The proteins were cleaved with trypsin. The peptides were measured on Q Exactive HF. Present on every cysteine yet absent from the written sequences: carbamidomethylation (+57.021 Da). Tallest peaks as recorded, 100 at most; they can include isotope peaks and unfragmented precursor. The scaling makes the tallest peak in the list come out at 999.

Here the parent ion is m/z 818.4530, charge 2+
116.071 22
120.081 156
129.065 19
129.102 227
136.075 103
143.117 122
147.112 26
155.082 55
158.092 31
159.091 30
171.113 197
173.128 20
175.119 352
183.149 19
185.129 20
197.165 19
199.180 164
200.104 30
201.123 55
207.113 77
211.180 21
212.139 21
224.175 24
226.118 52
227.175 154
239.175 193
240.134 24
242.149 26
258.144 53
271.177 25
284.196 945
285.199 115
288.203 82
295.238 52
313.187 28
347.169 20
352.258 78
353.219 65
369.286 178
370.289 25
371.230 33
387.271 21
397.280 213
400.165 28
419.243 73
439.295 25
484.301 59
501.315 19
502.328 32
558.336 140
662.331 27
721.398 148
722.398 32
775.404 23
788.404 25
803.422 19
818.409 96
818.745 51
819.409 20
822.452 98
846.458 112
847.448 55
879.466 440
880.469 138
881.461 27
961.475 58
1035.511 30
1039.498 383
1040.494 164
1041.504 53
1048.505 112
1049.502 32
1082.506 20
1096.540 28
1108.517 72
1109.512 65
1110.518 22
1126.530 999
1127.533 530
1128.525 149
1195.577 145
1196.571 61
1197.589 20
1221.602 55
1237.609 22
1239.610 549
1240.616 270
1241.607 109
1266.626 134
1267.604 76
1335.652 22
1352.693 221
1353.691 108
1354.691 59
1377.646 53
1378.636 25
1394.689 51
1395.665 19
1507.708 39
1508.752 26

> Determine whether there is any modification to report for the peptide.
The answer is no.

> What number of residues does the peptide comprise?
Its length is 15 residues.

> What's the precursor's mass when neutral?
1634.891 Da, found by subtracting 1.00728 from the m/z and multiplying the difference by 2.

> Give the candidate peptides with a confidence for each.
1. GLILLSCGTYGNVIR, 0.90

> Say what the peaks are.
175.119 y1; 288.203 y2; 387.271 y3; 501.315 y4; 558.336 y5; 721.398 y6; 822.452 y7; 879.466 y8; 1039.498 y9; 1126.530 y10; 1239.610 y11; 1352.693 y12; 171.113 b2; 284.196 b3; 397.280 b4; 158.092 y1-NH3; 271.177 y2-NH3; 1108.517 y10-H2O; 1221.602 y11-H2O; 143.117 a2; 369.286 a4; 173.128 internal LS-CO; 199.180 internal LI-CO; 201.123 internal LS; 227.175 internal LI; 136.075 immonium Y; 285.199 b3 M+1; 370.289 a4 M+1; 722.398 y6 M+1; 880.469 y8 M+1; 1040.494 y9 M+1; 1041.504 y9 M+2; 1109.512 y10-H2O M+1; 1110.518 y10-H2O M+2; 1127.533 y10 M+1; 1240.616 y11 M+1; 1353.691 y12 M+1; 1354.691 y12 M+2

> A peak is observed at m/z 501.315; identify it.
The peak at m/z 501.315 is assigned to y4, which represents the last 4 residues (NVIR), charge 1+.

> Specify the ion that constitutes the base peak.
The annotation at m/z 1126.530 is y10, which stands for the last 10 residues (SCGTYGNVIR), charge 1+.

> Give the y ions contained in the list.
y1, y2, y3, y4, y5, y6, y7, y8, y9, y10, y11 and y12.

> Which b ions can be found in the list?
b2, b3 and b4.